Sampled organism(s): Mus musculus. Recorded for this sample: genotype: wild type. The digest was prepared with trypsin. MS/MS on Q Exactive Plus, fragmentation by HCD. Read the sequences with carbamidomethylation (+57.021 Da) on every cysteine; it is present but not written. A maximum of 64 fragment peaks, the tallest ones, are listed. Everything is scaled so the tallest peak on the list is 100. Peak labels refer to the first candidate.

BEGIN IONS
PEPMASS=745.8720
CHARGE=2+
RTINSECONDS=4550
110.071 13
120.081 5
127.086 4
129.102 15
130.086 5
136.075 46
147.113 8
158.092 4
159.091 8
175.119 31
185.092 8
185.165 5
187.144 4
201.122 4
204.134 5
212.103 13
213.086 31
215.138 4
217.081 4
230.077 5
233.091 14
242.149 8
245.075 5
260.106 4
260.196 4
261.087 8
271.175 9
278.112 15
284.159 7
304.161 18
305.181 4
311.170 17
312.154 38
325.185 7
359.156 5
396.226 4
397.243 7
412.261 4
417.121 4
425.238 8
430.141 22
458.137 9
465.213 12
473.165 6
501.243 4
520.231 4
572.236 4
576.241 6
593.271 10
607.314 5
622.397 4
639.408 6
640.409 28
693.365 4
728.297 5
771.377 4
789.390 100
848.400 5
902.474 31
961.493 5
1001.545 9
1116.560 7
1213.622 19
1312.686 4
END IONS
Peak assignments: 147.113 = y1, 204.134 = y2, 305.181 = y3, 465.213 = y4, 593.271 = y5, 789.390 = y7, 902.474 = y8, 1001.545 = y9, 1116.560 = y10, 1213.622 = y11, 607.314 = y11^2, 278.112 = b2, 129.102 = y1-H2O, 130.086 = y1-NH3, 576.241 = y5-NH3, 771.377 = y7-H2O, 260.106 = b2-H2O, 261.087 = b2-NH3, 473.165 = b4-NH3, 572.236 = b5-NH3, 185.092 = internal-PN(deam)-CO, 212.103 = internal-NP, 213.086 = internal-PN(deam), 312.154 = internal-PN(deam)V, 325.185 = internal-PVQ, 425.238 = internal-PN(deam)VL, 136.075 = immonium Y
Sequence: YNPN(deam)VLPVQCTGK (98%)
Elemental formula: C65H103N17O21S; Calculated mass: 1489.7235 Da; Explained intensity: 59%